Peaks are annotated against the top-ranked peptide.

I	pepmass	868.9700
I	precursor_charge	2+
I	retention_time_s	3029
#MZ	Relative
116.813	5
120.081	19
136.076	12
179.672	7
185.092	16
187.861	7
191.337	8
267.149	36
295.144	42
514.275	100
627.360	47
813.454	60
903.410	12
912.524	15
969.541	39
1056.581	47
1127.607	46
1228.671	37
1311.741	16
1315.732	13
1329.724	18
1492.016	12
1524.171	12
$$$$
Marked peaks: 514.275 y4+ | 813.454 y7+ | 627.360 y5+ | 1056.581 y10+ | 1127.607 y11+ | 295.144 b2+ | 969.541 y9+ | 1228.671 y12+ | 267.149 a2+ | 120.081 immonium F | 1329.724 y13+ | 912.524 y8+
Best match: FFLTTASGVSVLPQNR - 99%
Molecular formula: C79H125N21O23
Calculated mass: 1735.9257 Da
Precursor error: -0.2 ppm
Backbone bonds with an ion: 10 of 15
Organism: Homo sapiens
Neutral mass: 1735.925 Da
Stretches of unproven order: S10-V11, P13-R16

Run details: The biological material was derived from Homo sapiens. Precursors were fragmented using HCD.